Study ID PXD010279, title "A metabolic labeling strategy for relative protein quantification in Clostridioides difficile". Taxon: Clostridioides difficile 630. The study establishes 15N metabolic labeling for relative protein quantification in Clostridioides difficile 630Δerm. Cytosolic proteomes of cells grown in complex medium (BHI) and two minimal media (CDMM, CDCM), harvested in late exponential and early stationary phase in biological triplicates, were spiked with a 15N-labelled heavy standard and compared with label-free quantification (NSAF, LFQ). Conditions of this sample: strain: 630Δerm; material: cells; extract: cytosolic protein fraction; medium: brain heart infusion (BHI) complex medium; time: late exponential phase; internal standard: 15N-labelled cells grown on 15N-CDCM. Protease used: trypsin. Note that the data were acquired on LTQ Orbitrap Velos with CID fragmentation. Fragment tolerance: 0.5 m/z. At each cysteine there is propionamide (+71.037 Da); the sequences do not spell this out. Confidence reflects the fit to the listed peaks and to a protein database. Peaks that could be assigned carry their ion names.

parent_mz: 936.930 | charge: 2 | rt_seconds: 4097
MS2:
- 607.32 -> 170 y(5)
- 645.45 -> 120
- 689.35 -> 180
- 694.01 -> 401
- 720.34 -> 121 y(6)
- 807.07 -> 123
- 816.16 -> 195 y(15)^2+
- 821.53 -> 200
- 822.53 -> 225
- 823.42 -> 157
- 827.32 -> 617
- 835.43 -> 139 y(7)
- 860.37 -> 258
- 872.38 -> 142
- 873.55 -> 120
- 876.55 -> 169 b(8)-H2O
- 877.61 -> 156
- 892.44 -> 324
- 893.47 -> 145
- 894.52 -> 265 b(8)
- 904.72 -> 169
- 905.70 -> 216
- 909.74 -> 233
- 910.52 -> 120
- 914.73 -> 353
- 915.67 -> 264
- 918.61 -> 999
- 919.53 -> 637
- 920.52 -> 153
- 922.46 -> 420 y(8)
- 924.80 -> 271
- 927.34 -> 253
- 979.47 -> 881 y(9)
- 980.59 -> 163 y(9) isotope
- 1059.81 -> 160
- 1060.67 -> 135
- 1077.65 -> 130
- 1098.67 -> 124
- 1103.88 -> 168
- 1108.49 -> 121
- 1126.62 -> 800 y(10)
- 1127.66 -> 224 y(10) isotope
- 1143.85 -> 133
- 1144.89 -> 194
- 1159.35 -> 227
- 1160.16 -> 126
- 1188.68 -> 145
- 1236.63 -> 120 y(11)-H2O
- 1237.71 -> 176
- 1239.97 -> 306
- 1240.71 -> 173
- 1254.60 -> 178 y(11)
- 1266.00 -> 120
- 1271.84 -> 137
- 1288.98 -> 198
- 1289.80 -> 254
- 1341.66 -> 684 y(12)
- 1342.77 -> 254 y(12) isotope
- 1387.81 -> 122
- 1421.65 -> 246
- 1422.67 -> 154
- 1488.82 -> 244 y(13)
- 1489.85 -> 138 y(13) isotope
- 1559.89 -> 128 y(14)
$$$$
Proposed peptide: ELAAFSQFGSDLDEDTK
Probability: 99%
PTMs: none | Elemental formula: C81H121N19O32 | Calculated monoisotopic mass: 1871.8425 Da | Matched intensity: 34% | Bonds covered: 11 of 16 | Organism: Clostridioides difficile | Precursor neutral mass: 1871.845 Da | Order not fixed by the main ion series: E1-L2, D13-K17